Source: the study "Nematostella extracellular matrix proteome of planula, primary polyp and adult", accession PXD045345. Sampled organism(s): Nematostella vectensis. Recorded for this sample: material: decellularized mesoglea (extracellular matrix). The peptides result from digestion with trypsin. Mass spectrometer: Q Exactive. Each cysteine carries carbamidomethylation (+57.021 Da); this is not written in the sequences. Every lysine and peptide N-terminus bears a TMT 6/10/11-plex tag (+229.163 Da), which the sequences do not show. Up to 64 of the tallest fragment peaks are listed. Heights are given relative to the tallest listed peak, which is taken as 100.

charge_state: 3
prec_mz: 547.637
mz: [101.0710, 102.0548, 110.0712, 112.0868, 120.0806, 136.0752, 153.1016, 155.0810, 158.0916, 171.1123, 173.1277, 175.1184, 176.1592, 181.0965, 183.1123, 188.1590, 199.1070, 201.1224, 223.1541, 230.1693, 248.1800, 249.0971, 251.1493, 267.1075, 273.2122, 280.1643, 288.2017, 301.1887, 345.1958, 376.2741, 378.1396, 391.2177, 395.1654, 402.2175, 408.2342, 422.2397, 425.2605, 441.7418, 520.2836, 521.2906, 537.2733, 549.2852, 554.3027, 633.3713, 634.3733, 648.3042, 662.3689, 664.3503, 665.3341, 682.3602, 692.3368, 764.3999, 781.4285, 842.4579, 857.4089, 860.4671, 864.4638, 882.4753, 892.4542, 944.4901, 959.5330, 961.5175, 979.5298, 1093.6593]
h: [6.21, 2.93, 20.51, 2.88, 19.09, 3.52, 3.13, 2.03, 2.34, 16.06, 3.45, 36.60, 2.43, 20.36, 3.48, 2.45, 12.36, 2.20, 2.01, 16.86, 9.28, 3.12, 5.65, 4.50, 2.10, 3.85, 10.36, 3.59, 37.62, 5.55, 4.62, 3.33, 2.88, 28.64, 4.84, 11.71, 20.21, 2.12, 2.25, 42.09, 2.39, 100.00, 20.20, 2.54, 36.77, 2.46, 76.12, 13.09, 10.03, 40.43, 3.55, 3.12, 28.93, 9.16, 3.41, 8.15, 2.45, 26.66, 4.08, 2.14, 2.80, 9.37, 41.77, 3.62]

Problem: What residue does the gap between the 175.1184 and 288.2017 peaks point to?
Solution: The residue matching the gap of 113.0833 is leucine or isoleucine (L/I), residue mass 113.0841.

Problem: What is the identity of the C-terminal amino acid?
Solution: Arginine [R].

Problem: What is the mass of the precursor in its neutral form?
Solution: Result 1639.889 Da; calc: (m/z − 1.00728) × 3.

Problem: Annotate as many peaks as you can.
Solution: 101.0710 -> immonium Q, 102.0548 -> immonium E, 110.0712 -> immonium H, 112.0868 -> immonium R-NH3, 120.0806 -> immonium F, 158.0916 -> y1-NH3, 171.1123 -> int. PT-CO, 173.1277 -> int. TV-CO, 175.1184 -> y1, 181.0965 -> int. PT-H2O, 183.1123 -> int. TV-H2O, 199.1070 -> int. PT, 201.1224 -> int. TV, 223.1541 -> int. HL-CO, 230.1693 -> cleaved tag, 249.0971 -> int. EH-H2O, 251.1493 -> int. HL, 267.1075 -> int. EH, 288.2017 -> y2, 345.1958 -> b1, 391.2177 -> y6^2, 395.1654 -> int. QEH, 402.2175 -> b2, 408.2342 -> y3-NH3, 425.2605 -> y3, 441.7418 -> y7^2, 521.2906 -> a3, 537.2733 -> y4-NH3, 549.2852 -> b3, 554.3027 -> y4, 634.3733 -> a4, 662.3689 -> b4, 664.3503 -> y5-H2O, 665.3341 -> y5-NH3, 682.3602 -> y5, 692.3368 -> int. PTVQEH, 764.3999 -> y6-NH3, 781.4285 -> y6, 842.4579 -> b6-H2O, 860.4671 -> b6, 864.4638 -> y7-H2O, 882.4753 -> y7, 959.5330 -> b7, 961.5175 -> y8-H2O, 979.5298 -> y8

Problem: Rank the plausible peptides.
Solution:
  N[+0.9840]GFLPTVQEHLR (confidence 99%)